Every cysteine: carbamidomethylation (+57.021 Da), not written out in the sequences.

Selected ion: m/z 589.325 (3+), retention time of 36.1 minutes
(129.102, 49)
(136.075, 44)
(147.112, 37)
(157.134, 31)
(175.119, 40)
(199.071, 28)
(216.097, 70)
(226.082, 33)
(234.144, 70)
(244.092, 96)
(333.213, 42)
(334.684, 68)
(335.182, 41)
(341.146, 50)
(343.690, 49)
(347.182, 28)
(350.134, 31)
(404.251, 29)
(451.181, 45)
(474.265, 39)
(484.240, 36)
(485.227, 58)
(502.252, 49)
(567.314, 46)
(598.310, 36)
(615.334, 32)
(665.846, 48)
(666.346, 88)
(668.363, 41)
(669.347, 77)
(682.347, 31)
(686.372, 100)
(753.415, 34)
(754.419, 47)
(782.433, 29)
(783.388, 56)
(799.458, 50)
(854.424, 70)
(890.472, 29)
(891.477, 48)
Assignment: QVHHIAIIATDYAVSK
Match confidence: near certain, 99%
Modified residues: none; Calculated mass: 1764.9523 Da; Bond coverage: 11 of 15; Protein: Uncharacterized protein YaeR (yaeR, P52096); Position in protein: 6-21; Measured neutral mass: 1764.953 Da; Residues the ladder does not order: Q1-H4, T10-D11
Peak identities: b6 686.372, b6-NH3 669.347, y2 234.144, y8 854.424, b6-H2O++ 334.684, b4-NH3 485.227, y7 783.388, b7 799.458, b4 502.252, y1-H2O 129.102, b6++ 343.690, y5 567.314, int(ATDY) 451.181, immonium Y 136.075, y3 333.213, b6-H2O 668.363, y1 147.112, b4-H2O 484.240, b5-NH3 598.310, b5 615.334, int(DYA) 350.134, b7-NH3 782.433, y4 404.251, b3-H2O 347.182

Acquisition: Species of origin: Escherichia coli. The digest was prepared with trypsin. Tandem mass spectra were obtained on Q Exactive by means of HCD fragmentation.